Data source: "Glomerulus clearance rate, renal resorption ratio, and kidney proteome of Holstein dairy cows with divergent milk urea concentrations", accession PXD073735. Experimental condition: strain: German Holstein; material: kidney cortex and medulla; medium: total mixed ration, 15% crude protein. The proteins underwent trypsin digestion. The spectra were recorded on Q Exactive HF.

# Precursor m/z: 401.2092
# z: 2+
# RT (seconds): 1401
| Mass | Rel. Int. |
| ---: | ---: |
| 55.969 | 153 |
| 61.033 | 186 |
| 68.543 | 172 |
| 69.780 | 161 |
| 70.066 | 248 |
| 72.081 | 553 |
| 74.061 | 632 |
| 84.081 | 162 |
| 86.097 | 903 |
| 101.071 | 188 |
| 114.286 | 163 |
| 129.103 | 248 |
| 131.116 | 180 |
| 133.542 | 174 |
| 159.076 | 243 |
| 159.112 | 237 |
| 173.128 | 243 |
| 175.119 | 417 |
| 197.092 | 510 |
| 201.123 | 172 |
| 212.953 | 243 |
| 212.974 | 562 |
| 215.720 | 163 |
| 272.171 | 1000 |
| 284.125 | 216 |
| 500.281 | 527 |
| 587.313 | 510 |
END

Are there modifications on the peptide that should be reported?
Yes. Present: acetylation on the N-terminus.

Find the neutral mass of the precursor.
800.404 Da, found by subtracting 1.00728 from the m/z and multiplying the difference by 2.

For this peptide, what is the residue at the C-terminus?
R = arginine.

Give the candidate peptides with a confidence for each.
1) [Acetyl]-TASVEPR (almost certain, 98%)

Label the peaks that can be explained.
ion	m/z
Imm-P	70.066
Imm-V	72.081
Imm-T	74.061
int AS	159.076
y1	175.119
b2-H2O	197.092
y2	272.171
b3-H2O	284.125
y4	500.281
y5	587.313

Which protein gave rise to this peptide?
Nucleotide triphosphate diphosphatase NUDT15 (NUDT15, A0AAA9T5E4), residues 2 to 8.